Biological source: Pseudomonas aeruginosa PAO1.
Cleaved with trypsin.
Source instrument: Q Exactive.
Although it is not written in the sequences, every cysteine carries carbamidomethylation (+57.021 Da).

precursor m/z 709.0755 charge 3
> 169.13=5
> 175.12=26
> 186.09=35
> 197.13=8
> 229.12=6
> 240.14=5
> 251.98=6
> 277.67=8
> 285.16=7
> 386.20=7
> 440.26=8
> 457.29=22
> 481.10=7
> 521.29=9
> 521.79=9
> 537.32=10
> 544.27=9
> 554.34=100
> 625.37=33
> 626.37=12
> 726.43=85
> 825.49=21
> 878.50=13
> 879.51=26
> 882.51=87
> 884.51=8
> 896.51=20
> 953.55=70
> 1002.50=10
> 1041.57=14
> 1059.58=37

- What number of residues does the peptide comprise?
  A total of 21 residues.

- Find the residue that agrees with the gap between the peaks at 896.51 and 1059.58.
  Peak-to-peak difference 163.07; matches tyrosine (Y), residue mass 163.06.

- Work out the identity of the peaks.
  - 175.12: y1
- 457.29: y4
- 554.34: y5
- 277.67: y5++
- 625.37: y6
- 726.43: y7
- 825.49: y8
- 882.51: y9
- 953.55: y10
- 186.09: b2
- 285.16: b3
- 386.20: b4
- 896.51: b9
- 1059.58: b10
- 440.26: y4-NH3
- 537.32: y5-NH3
- 878.50: b9-H2O
- 1041.57: b10-H2O
- 521.29: b10-H2O++
- 521.79: b10-NH3++
- 169.13: PV-CO internal
- 197.13: PV internal

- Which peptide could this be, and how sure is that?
  ANVTKPVVSYIAGVTAPPGKR
Assignment confidence: confident